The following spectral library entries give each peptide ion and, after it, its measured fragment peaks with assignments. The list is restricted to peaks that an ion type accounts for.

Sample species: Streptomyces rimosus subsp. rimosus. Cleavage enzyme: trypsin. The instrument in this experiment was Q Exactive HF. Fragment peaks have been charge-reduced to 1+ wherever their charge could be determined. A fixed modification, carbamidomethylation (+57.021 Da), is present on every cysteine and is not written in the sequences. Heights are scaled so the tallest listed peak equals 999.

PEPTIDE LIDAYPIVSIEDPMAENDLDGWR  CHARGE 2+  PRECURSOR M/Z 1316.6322
183.1498 86 (int PI-CO)
199.1810 47 (a2)
211.1448 112 (int PI)
227.1760 48 (b2)
300.1565 77 (int IDA)
310.2130 83 (int PIV)
342.2035 163 (b3)
350.1356 146 (int DAY)
385.2467 33 (a4)
397.2464 47 (int PIVS)
413.2408 151 (b4)
418.2214 349 (y3)
463.2202 155 (int IDAY)
548.3129 75 (a5)
576.3046 65 (b5)
646.3325 108 (y5)
673.3601 37 (b6)
761.3620 27 (y6)
875.3997 79 (y7)
1004.4450 41 (y8)
1075.4807 49 (y9)
1286.5544 29 (y11-NH3)
1303.5778 999 (y11)
1418.6025 158 (y12)
1547.6493 207 (y13)
1660.7354 137 (y14)
1747.7643 470 (y15)
1846.8361 190 (y16)
1959.9186 47 (y17)
2038.9468 32 (y18-H2O)
2056.9841 289 (y18)
ID confidence: 99%

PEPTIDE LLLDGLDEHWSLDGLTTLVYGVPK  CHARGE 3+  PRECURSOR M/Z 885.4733
199.1811 999 (a2)
201.1239 88 (int SL)
226.1555 133 (y2-H2O)
227.1760 680 (b2)
244.1663 940 (y2)
286.1404 125 (int LDG)
400.2576 147 (y4)
563.3223 274 (y5)
662.3896 206 (y6)
775.4753 152 (y7)
876.5261 191 (y8)
959.5447 142 (y9-H2O)
977.5723 295 (y9)
1147.6760 111 (y11)
1262.6940 105 (y12)
1462.8180 207 (y14)
1564.7638 239 (b14)
1648.8937 139 (y15)
2200.1333 119 (y20)
2315.1548 158 (y21)
2428.2458 265 (y22)
ID confidence: 99%